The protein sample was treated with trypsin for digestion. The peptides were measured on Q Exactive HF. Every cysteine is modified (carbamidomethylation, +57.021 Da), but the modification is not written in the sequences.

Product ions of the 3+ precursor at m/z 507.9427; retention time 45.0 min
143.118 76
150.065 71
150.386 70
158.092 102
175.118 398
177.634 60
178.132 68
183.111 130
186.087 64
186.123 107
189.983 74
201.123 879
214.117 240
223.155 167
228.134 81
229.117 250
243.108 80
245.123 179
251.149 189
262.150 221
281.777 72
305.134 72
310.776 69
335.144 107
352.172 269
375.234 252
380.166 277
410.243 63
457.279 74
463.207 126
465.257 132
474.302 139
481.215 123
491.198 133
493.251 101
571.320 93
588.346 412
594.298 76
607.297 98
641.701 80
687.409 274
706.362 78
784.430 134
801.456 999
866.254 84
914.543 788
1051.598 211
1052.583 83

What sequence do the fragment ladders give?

Precursor record: m/z 507.9427 | charge 3+ | neutral mass 1520.806 Da.

y ions read from the C-terminal end; the starting point is water plus a proton (19.018):
y1 175.118: +156.100 = R
y2 262.150: +87.032 = S
y3 375.234: +113.084 = L/I
y4 474.302: +99.068 = V
y5 588.346: +114.044 = N
y6 687.409: +99.063 = V
y7 801.456: +114.047 = N
y8 914.543: +113.087 = L/I
y9 1051.598: +137.055 = H
Intact peptide (MH+) less the final y ion: 470.22 = unidentified residues

Together the steps give {470.22}HLNVNVLSR, with each open stretch written as its mass. Mass does not tell L from I, so L stands for either.

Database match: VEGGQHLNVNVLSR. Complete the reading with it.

470.22 Da is VEGGQ, whose residues add up to 470.213.
Total: 1520.806 Da calculated, 1520.806 Da from the precursor.

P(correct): 99%
Annotated peaks:
175.118 → y1
262.150 → y2
375.234 → y3
474.302 → y4
588.346 → y5
687.409 → y6
801.456 → y7
914.543 → y8
1051.598 → y9
229.117 → b2
158.092 → y1-NH3
245.123 → y2-NH3
457.279 → y4-NH3
571.320 → y5-NH3
784.430 → y7-NH3
201.123 → a2
186.087 → GQ internal
186.123 → NV-CO internal
214.117 → NV internal
223.155 → HL-CO internal
228.134 → LN internal
243.108 → GGQ internal
251.149 → HL internal
380.166 → GGQH internal
493.251 → QHLN internal